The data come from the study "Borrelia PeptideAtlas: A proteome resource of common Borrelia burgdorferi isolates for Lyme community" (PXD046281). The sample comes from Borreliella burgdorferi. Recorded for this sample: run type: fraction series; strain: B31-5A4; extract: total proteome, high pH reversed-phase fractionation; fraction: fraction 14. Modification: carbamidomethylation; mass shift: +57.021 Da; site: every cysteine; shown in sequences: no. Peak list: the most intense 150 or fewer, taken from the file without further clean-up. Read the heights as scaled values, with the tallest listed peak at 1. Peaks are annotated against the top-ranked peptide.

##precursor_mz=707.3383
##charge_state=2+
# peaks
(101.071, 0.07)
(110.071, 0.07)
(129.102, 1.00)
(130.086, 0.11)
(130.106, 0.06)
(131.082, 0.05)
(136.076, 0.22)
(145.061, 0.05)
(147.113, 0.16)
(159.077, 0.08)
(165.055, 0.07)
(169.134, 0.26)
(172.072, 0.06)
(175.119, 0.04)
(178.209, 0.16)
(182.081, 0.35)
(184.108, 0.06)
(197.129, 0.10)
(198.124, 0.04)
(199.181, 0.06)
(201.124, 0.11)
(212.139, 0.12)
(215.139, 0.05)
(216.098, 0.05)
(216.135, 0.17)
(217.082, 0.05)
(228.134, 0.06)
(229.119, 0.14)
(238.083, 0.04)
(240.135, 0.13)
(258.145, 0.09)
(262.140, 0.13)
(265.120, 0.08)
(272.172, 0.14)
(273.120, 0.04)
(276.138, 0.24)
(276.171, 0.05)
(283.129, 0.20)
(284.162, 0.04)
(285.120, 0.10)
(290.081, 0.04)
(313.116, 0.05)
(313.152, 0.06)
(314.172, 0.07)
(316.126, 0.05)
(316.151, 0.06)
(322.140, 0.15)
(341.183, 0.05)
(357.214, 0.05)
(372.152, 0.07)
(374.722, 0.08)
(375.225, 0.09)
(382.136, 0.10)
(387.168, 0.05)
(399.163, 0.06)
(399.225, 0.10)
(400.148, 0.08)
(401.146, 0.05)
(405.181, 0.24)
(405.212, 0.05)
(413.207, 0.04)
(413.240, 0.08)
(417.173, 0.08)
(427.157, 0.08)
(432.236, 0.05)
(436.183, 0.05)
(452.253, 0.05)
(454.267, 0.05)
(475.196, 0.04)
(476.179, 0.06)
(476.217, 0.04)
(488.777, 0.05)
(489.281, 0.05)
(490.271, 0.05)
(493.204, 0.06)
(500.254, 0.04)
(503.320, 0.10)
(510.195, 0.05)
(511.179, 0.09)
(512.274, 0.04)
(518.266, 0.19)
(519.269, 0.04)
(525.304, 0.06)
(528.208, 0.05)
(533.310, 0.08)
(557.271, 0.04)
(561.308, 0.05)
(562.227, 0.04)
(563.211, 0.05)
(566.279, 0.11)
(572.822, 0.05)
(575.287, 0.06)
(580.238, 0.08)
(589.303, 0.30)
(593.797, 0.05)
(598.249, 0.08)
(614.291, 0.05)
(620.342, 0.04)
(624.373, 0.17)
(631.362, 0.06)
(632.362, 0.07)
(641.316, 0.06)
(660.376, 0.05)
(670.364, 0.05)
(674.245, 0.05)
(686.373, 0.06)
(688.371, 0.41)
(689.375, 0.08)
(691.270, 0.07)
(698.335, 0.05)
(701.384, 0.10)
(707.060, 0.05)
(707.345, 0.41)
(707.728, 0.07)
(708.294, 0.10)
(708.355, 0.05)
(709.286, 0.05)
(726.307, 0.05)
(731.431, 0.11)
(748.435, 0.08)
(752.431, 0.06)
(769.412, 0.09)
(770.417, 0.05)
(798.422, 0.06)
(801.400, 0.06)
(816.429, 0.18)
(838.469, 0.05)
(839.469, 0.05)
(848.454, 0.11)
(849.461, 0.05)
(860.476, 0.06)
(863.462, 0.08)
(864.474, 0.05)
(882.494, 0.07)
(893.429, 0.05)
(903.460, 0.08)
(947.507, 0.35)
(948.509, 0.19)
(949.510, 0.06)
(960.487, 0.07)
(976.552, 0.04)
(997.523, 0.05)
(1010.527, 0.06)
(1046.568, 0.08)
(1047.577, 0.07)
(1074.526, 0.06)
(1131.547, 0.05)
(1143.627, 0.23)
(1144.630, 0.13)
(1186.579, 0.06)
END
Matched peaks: 101.071 = Imm-Q; 136.076 = Imm-Y; 182.081 = y1; 212.139 = b2-CH4SO; 265.120 = y2-H2O; 273.120 = QSG internal; 276.138 = b2; 283.129 = y2; 314.172 = ELA internal; 316.126 = SGNG internal; 322.140 = y3-H2O; 341.183 = b3-CH4SO; 387.168 = b3-H2O; 405.181 = b3; 413.240 = ELAV internal; 436.183 = y4-H2O; 454.267 = b4-CH4SO; 490.271 = a4; 493.204 = y5-H2O; 500.254 = b4-H2O; 518.266 = b4; 519.269 = b4 iso1; 525.304 = b5-CH4SO; 557.271 = b11-H2O(2+); 561.308 = a5; 566.279 = b11(2+); 580.238 = y6-H2O; 589.303 = b5; 598.249 = y6; 624.373 = b6-CH4SO; 660.376 = a6; 670.364 = b6-H2O; 688.371 = b6; 689.375 = b6 iso1; 698.335 = precursor-H2O(2+); 707.345 = precursor(2+); 709.286 = y7-NH3; 726.307 = y7; 752.431 = b7-CH4SO; 798.422 = b7-H2O; 816.429 = b7; 839.469 = b8-CH4SO; 903.460 = b8; 960.487 = b9; 1010.527 = b10-CH4SO; 1074.526 = b10; 1131.547 = b11
Candidates:
1. M[Oxidation]KELAVQSGNGTY | 0.99
Explained intensity: 37%
Bonds covered: 11 of 12
Neutral mass: 1412.662 Da
Order not shown by the fragments: M1-K2